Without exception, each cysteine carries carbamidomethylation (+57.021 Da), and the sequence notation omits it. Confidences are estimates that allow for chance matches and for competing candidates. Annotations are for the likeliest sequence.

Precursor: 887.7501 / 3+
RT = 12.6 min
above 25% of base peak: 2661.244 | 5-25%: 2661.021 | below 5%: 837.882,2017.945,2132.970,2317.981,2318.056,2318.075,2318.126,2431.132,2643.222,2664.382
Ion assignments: y20 2017.945 | y21 2132.970 | y23 2318.075 | y24 2431.132 | parent 2661.244
Candidates, best first:
* TEIGQDSAFGNHHAAHGSALGEEGIR 0.60

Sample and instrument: Enzymatic digestion was performed using trypsin. Precursors were fragmented using CID; instrument: autoflex.